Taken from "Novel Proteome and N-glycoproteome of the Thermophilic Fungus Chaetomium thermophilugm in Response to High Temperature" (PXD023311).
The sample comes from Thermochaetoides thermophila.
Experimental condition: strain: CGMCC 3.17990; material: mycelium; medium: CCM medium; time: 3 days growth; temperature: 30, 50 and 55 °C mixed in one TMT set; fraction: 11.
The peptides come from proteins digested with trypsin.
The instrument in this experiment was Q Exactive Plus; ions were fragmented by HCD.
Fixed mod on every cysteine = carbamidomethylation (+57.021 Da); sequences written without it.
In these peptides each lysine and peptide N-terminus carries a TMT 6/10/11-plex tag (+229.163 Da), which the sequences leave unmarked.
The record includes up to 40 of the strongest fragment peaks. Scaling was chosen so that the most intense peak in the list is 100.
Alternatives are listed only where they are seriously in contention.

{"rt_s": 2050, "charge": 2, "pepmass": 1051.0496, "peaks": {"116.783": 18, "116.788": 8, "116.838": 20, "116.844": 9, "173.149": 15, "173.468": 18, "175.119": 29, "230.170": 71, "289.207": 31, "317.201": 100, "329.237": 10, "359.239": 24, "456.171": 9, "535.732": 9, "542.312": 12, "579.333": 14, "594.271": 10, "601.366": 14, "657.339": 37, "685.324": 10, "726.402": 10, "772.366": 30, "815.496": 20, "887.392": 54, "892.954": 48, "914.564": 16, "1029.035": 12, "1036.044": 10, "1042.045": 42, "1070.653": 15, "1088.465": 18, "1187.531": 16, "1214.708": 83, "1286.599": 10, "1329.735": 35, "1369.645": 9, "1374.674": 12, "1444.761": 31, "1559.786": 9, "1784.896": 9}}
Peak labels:
y1 +R 175.12
y3 +AL 359.24
y5 +LE 601.37
y7 +TI 815.50
y8 +V 914.56
y10 +GV 1070.65
y12 +GS 1214.71
y13 +N[Deamidated] 1329.74
y14 +D 1444.76
y15 +D 1559.79
y18 +PGA 1784.90
y18^2+ 892.95
b1 +S 317.20
b4 +PGA 542.31
b5 +D 657.34
b6 +D 772.37
b7 +N[Deamidated] 887.39
b10 +GSG 1088.47
b11 +V 1187.53
b12 +V 1286.60
b13-H2O 1369.65
a1 289.21
parent-H2O^2+ 1042.05
PGADD internal 456.17
intact tag 230.17
Match: SPGADDN[Deamidated]GSGVVTILEALR
Probability: 99%
Mods: deamidation on N7
Molecular formula: C86[13C]4H150N23[15N]O33
Mass error: -2.6 ppm
Matched intensity: 81%
Cleavages seen: 12 of 18
Protein: Peptide hydrolase (CTHT_0046490, G0S9N1)
Species: Chaetomium thermophilum
Neutral mass: 2100.085 Da
Stretches of unproven order: P2-A4, G8-S9, T13-I14, L15-E16, A17-L18